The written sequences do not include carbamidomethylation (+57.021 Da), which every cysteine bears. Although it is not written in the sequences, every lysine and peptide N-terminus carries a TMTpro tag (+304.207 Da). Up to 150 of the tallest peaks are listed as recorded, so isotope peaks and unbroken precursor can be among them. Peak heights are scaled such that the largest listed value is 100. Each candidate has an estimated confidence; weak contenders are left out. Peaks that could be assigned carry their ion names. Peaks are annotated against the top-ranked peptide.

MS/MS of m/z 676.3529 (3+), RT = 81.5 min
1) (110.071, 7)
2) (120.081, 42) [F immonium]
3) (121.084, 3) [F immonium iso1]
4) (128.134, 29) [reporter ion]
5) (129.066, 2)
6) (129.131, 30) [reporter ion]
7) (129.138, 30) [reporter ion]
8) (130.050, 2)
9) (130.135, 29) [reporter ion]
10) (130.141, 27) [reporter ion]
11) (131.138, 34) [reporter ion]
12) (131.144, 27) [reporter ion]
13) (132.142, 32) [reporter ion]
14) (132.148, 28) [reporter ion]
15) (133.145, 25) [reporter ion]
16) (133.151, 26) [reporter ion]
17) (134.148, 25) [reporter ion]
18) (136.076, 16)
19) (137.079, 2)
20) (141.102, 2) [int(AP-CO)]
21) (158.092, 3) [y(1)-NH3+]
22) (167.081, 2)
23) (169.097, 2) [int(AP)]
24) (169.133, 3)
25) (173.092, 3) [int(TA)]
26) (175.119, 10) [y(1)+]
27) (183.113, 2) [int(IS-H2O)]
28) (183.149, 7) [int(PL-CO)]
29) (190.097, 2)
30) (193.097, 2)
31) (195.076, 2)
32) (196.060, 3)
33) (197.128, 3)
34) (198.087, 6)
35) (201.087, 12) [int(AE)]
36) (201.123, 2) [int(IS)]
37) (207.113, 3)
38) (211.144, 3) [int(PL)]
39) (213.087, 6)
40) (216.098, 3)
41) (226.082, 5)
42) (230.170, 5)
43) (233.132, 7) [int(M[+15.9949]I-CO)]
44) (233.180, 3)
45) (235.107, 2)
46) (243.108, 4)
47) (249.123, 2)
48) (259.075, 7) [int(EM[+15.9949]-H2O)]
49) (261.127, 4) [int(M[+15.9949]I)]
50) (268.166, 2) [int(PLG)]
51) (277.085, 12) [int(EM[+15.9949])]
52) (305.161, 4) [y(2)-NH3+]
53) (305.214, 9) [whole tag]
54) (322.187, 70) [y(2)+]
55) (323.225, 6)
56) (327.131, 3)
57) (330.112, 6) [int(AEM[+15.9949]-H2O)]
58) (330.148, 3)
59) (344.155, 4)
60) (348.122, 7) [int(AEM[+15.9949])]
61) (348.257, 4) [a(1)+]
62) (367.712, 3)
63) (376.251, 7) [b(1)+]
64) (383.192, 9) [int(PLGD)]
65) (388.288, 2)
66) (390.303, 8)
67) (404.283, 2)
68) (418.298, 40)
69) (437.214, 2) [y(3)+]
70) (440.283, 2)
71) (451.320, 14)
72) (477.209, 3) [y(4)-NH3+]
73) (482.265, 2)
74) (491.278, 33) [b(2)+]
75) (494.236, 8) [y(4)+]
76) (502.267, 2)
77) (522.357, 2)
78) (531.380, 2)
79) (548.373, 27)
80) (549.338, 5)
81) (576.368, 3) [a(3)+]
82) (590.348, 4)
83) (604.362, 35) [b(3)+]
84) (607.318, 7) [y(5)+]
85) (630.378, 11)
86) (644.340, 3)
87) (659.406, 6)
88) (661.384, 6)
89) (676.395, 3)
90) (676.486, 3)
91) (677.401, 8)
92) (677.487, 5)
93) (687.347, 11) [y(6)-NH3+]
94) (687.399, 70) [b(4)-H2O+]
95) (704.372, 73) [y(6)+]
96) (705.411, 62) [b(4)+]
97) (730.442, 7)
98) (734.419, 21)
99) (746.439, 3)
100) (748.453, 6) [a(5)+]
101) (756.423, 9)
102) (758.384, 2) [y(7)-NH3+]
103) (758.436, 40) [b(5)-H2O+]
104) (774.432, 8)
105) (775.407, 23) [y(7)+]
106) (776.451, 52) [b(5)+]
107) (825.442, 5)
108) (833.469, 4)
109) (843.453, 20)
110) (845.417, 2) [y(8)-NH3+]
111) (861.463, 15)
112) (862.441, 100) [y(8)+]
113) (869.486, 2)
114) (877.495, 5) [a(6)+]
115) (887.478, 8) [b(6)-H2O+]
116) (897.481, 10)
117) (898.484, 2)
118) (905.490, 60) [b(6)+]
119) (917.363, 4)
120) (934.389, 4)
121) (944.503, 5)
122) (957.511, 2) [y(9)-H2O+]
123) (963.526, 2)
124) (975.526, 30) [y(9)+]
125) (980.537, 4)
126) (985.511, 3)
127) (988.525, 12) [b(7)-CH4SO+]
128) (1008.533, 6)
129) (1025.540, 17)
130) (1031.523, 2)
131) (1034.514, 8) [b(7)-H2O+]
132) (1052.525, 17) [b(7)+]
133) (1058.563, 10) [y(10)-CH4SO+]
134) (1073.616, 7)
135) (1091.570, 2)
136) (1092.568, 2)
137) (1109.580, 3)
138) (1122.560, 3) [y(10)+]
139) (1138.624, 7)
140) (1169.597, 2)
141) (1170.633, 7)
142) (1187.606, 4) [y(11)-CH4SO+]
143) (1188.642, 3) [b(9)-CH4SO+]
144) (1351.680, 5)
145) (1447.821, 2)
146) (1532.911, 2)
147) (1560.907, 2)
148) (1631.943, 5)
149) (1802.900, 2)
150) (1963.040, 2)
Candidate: ADLTAEM[+15.9949]ISAPLGDFR
How sure: 0.99
Modifications: oxidation on M7; Molecular formula: C82[13C]7H144N20[15N]2O29S; Mass error: +0.1 ppm; Matched intensity: 73%; Protein: CDC42 effector protein (Rho GTPase binding) 4 (Predicted), isoform CRA_a (Cdc42ep4, A0A8I5Y758); Location: 20-35; Species: Rattus norvegicus; Precursor neutral mass: 2026.037 Da

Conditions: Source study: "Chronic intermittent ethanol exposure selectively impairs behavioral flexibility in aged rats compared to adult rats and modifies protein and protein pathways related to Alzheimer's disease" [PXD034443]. Sampled organism(s): Rattus norvegicus. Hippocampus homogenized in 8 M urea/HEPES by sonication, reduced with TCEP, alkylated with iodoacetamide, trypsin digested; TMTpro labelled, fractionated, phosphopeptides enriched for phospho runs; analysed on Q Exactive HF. Sample details: material: hippocampus; time: aged (70 weeks old at start); tmt mix: ethanol gavage and water gavage rats; fraction: 20. Proteolysis: trypsin. Mass spectrometer used: Q Exactive HF.